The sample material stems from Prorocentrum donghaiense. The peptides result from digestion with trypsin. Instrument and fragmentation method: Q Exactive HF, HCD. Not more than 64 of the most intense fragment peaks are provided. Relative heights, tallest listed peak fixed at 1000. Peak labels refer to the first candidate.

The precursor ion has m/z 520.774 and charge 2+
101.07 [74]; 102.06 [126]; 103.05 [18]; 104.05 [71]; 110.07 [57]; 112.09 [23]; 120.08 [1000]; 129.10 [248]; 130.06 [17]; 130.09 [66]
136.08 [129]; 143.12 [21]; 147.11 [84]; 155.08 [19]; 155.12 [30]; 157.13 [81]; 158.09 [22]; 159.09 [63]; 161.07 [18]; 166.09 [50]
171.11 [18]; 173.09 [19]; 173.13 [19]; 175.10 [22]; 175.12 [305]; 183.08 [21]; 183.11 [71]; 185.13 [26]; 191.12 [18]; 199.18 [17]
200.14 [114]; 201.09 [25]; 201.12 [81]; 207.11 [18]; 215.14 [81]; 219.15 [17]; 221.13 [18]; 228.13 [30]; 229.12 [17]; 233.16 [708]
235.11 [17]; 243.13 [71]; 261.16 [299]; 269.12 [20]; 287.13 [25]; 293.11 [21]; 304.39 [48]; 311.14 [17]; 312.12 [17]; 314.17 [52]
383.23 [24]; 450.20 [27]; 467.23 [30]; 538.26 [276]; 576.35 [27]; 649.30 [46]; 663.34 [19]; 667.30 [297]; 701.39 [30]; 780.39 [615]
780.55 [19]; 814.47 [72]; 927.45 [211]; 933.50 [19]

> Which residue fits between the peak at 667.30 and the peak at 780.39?
The difference is 113.09, which corresponds to leucine or isoleucine (L/I), residue mass 113.08.

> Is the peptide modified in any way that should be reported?
No, none.

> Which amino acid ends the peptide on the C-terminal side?
Arginine [R].

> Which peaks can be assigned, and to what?
y1 +R (175.12), y3 +YE (467.23), y4 +A (538.26), y5 +E (667.30), y6 +L (780.39), y7 +F (927.45), b2 +IF (261.16), y1-NH3 (158.09), y2-NH3 (287.13), y3-NH3 (450.20), a2 (233.16), internal EA-CO (173.09), internal EA-H2O (183.08), internal EA (201.09), internal AY-CO (207.11), internal LE-CO (215.14), internal AY (235.11), internal LE (243.13), internal YE (293.11), internal LEA (314.17), immonium E (102.06), immonium R-NH3 (112.09), immonium F (120.08), immonium Y (136.08)

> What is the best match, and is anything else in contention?
- IFLEAYER, 99%

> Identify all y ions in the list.
y1, y3, y4, y5, y6 and y7.